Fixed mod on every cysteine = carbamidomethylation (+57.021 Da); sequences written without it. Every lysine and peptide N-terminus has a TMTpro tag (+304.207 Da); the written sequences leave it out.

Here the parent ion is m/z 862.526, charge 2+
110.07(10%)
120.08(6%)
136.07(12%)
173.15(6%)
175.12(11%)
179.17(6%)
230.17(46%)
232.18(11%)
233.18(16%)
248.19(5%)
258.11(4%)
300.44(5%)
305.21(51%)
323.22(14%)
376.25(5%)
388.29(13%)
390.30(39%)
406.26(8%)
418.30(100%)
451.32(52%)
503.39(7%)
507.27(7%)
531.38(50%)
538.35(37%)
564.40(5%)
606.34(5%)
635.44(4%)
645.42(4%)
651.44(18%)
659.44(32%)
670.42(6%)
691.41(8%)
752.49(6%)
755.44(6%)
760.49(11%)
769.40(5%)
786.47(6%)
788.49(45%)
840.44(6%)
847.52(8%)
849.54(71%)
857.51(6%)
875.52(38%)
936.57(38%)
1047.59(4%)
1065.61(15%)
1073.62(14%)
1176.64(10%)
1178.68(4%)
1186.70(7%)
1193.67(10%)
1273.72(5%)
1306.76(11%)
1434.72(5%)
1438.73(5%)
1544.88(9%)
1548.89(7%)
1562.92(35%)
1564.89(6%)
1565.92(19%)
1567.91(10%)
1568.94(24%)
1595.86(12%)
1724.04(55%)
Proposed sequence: LIQESPTLSK, probability 99%
Mods: only the fixed ones
Chemical formula: C65[13C]14H136N14[15N]4O23
Explained intensity: 66%
Bond coverage: 9 of 9
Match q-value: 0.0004
Protein: Lysophospholipid acyltransferase 5 (LPCAT3, Q6P1A2)
Taxon: Homo sapiens
Measured neutral mass: 1723.037 Da
Order not fixed by the main ion series: none
Fragment matches:
110.07(10%) [?]
120.08(6%) [?]
136.07(12%) [?]
173.15(6%) [?]
175.12(11%) [?]
179.17(6%) [?]
230.17(46%) [?]
232.18(11%) [?]
233.18(16%) [?]
248.19(5%) [?]
258.11(4%) [internal QE]
300.44(5%) [?]
305.21(51%) [cleaved tag]
323.22(14%) [?]
376.25(5%) [?]
388.29(13%) [?]
390.30(39%) [a1]
406.26(8%) [?]
418.30(100%) [b1]
451.32(52%) [y1]
503.39(7%) [a2]
507.27(7%) [?]
531.38(50%) [b2]
538.35(37%) [y2]
564.40(5%) [?]
606.34(5%) [?]
635.44(4%) [?]
645.42(4%) [?]
651.44(18%) [y3]
659.44(32%) [b3]
670.42(6%) [?]
691.41(8%) [?]
752.49(6%) [y4]
755.44(6%) [?]
760.49(11%) [a4]
769.40(5%) [?]
786.47(6%) [?]
788.49(45%) [b4]
840.44(6%) [?]
847.52(8%) [a5]
849.54(71%) [y5]
857.51(6%) [b5-H2O]
875.52(38%) [b5]
936.57(38%) [y6]
1047.59(4%) [?]
1065.61(15%) [y7]
1073.62(14%) [b7]
1176.64(10%) [y8-NH3]
1178.68(4%) [?]
1186.70(7%) [b8]
1193.67(10%) [y8]
1273.72(5%) [?]
1306.76(11%) [y9]
1434.72(5%) [?]
1438.73(5%) [?]
1544.88(9%) [?]
1548.89(7%) [?]
1562.92(35%) [?]
1564.89(6%) [?]
1565.92(19%) [?]
1567.91(10%) [?]
1568.94(24%) [?]
1595.86(12%) [?]
1724.04(55%) [precursor]

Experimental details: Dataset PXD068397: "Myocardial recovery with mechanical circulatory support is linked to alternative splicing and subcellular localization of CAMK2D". organism=Homo sapiens. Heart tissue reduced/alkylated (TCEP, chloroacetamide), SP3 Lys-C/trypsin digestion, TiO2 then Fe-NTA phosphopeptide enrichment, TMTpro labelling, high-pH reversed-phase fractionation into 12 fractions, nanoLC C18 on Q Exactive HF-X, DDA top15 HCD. Cleavage enzyme: trypsin. The data come from Q Exactive HF-X. Peaks come from MaxQuant's processed lists, in which most multiply charged fragments are given as 1+.